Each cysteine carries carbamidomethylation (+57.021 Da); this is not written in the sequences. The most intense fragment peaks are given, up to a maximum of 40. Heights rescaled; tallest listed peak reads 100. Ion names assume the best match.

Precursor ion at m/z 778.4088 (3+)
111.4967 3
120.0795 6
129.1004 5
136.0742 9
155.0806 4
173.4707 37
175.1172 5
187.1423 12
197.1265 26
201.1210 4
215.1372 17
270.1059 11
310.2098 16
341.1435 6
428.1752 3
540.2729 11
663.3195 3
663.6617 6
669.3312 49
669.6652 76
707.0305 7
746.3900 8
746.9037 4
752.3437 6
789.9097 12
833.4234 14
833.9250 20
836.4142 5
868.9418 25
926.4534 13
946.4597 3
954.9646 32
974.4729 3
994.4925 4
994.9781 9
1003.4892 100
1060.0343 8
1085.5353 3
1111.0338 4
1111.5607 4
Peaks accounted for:
immonium Y 136.0742
int(PG) 155.0806
y1 175.1172
a2 187.1423
b2-18 197.1265
b2 215.1372
int(PGD) 270.1059
b3-18 310.2098
int(PGDA) 341.1435
int(PGDAS) 428.1752
y4 540.2729
y19^3+ 669.3312
y19^3+ iso1 669.6652
y13^2+ 746.3900
y6 752.3437
y14^2+ 789.9097
y15^2+ 833.4234
y15^2+ iso1 833.9250
y16^2+ 868.9418
y17^2+ 926.4534
y18-17^2+ 946.4597
y18^2+ 954.9646
y19-18^2+ 994.4925
y19-17^2+ 994.9781
y19^2+ 1003.4892
y20^2+ 1060.0343
Assignment: ITLPGDASSAQLTGLRPDTTYR
Match confidence: 0.99
Formula: C100H165N29O35
Error: +1.0 ppm
Intensity explained: 84%
Backbone bonds with an ion: 11 of 21
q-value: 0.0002
Precursor neutral mass: 2332.205 Da
Stretches of unproven order: I1-T2, A10-R16, P17-D18, T19-Y21

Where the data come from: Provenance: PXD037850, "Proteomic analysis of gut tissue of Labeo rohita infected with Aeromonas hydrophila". organism=Labeo rohita. Proteomic comparison of intestine tissue of Labeo rohita (rohu) infected with Aeromonas hydrophila versus PBS-injected controls, sampled 48 hours after challenge. Label-free discovery proteomics on four pooled samples per group, with targeted SRM validation. Experimental condition: material: intestine tissue; treatment: vehicle (PBS injection); time: 48 hours post infection. The peptides come from proteins digested with trypsin. MS instrument: Orbitrap Fusion | fragmentation: HCD.